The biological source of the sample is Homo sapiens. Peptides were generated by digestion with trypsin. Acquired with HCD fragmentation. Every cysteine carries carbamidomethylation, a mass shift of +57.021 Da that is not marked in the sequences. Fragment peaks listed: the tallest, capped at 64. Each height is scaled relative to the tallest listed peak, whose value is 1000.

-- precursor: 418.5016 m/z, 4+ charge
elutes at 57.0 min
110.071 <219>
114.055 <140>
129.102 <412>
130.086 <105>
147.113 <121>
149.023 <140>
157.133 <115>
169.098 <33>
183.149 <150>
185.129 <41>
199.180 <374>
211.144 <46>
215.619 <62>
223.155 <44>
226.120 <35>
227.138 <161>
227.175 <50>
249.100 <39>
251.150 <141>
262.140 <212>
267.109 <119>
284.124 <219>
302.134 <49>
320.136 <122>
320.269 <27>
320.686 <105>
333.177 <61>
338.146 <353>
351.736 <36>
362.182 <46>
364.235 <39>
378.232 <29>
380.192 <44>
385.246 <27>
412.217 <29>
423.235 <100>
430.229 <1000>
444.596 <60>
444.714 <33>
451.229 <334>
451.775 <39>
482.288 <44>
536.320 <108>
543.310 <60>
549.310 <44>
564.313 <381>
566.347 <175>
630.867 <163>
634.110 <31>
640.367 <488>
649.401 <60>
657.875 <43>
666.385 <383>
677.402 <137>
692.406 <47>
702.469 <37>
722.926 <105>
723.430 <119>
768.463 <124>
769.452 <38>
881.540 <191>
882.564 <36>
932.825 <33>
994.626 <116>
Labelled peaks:
- 110.07: immonium H
- 114.06: b1
- 129.10: y1-H2O
- 130.09: y1-NH3
- 147.11: y1
- 157.13: internal-LA-CO
- 169.10: internal-PA
- 183.15: internal-PL-CO
- 185.13: internal-LA
- 199.18: internal-LL-CO
- 211.14: internal-PL
- 215.62: y4²⁺
- 223.16: internal-HL-CO
- 227.14: b2
- 227.18: internal-LL
- 249.10: internal-EH-H2O
- 251.15: internal-HL
- 262.14: y2
- 267.11: internal-EH
- 284.12: internal-PAD
- 320.14: internal-AEH-H2O
- 320.69: y6²⁺
- 333.18: y3
- 338.15: internal-AEH
- 362.18: internal-EHL-H2O
- 364.24: internal-HLL
- 380.19: internal-EHL
- 412.22: y4-H2O
- 430.23: y4
- 444.60: y12³⁺
- 451.23: internal-LAEH
- 482.29: y13³⁺
- 543.31: y5
- 566.35: y10²⁺
- 630.87: y11²⁺
- 640.37: y6
- 657.88: y12-NH3²⁺
- 666.39: y12²⁺
- 722.93: y13²⁺
- 723.43: y13²⁺+i
- 768.46: y7
- 881.54: y8
- 994.63: y9
Candidate: (+42.01)-ALLAEHLLKPLPADK
Probability: 0.99
Competing matches: none
Formula: C78H131N19O21; Monoisotopic mass: 1669.9767 Da; Error: +0.4 ppm; Explained intensity: 83%; Backbone bonds with an ion: 14 of 14; Protein match: Glycolipid transfer protein (GLTP, Q9NZD2); Measured neutral mass: 1669.977 Da; Order not fixed by the main ion series: none